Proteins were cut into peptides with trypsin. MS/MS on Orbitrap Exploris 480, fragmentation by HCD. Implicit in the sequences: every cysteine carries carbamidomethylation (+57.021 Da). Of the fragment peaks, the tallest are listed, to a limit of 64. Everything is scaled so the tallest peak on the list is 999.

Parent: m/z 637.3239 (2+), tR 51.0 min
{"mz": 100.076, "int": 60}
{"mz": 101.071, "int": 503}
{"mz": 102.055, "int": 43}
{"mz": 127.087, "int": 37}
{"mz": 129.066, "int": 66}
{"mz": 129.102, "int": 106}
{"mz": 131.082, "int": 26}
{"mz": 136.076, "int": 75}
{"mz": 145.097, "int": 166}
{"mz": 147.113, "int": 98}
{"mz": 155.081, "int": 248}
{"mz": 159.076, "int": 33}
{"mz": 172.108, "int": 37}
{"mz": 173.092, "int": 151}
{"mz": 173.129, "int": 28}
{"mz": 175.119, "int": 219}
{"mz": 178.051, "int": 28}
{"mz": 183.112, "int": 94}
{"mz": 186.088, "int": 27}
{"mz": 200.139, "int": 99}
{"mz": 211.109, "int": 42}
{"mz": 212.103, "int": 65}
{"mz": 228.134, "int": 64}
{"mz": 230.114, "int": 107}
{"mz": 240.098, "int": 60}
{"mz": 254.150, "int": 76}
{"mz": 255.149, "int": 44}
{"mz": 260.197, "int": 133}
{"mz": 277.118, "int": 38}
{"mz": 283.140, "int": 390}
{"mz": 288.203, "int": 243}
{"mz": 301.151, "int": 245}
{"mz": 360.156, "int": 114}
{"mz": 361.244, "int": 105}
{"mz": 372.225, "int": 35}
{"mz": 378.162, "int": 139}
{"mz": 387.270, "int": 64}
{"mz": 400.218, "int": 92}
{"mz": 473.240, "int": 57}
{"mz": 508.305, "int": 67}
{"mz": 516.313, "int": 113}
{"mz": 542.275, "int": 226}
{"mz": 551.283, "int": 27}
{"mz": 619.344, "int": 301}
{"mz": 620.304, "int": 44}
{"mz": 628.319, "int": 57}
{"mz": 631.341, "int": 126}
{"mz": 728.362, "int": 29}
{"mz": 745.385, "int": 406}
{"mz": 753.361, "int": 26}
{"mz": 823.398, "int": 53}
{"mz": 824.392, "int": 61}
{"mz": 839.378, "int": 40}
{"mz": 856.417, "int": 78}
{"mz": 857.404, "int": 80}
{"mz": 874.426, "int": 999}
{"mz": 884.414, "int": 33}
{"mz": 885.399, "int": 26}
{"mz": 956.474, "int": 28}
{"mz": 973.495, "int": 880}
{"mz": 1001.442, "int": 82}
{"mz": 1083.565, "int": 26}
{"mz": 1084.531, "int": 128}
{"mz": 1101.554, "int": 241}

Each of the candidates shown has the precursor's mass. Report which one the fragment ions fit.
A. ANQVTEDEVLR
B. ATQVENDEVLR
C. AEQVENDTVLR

Selected: B, ATQVENDEVLR. Matched b and y ions per candidate: 6 for A, 13 for B and 3 for C.

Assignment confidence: very strong, 99%
Assignments:
101.071,immonium Q
102.055,immonium E
145.097,a2
155.081,b2-H2O
173.092,b2
175.119,y1
200.139,internal QV-CO
212.103,internal TQ-H2O
228.134,internal QV
230.114,internal TQ
283.140,b3-H2O
288.203,y2
301.151,b3
372.225,a4
387.270,y3
400.218,b4
516.313,y4
542.275,y9-H2O 2+
551.283,y9 2+
628.319,p-H2O 2+
631.341,y5
728.362,y6-NH3
745.385,y6
856.417,y7-H2O
857.404,y7-NH3
874.426,y7
956.474,y8-NH3
973.495,y8
1084.531,y9-NH3
1101.554,y9